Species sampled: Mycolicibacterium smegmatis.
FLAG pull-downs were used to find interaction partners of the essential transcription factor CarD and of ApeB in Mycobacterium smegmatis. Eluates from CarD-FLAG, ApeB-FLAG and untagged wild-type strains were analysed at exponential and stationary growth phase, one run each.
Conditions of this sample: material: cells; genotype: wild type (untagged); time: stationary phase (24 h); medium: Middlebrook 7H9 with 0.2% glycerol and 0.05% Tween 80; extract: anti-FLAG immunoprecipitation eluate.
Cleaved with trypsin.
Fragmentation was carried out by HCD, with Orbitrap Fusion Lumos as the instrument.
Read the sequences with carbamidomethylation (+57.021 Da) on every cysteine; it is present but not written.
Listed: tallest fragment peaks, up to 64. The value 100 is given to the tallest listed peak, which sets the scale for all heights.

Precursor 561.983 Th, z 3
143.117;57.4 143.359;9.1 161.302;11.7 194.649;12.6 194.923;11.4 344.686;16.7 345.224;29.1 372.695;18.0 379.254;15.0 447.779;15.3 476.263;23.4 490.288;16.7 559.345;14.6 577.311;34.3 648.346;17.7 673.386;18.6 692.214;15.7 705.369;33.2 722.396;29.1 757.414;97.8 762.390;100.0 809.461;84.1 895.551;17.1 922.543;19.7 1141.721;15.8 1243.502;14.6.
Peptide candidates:
  GLAVRPSAGLGGATMVAR 90%
Elemental formula: C71H126N24O21S
Monoisotopic mass: 1682.9250 Da
Bond coverage: 8 of 17
Source protein: Transcriptional regulator, LuxR family protein (MSMEG_5651, A0R3Z6)
Location: 55-72
Protein's organism: Mycolicibacterium smegmatis
Measured neutral mass: 1682.927 Da
Order not fixed by the main ion series: G1-L2, A3-G9, V16-R18
Matched peaks: 143.117: a2, 345.224: y3, 372.695: y8-H2O²⁺, 476.263: y4, 490.288: b11²⁺, 577.311: y5, 648.346: y6, 705.369: y7, 757.414: y16²⁺, 762.390: y8, 809.461: b9, 922.543: b10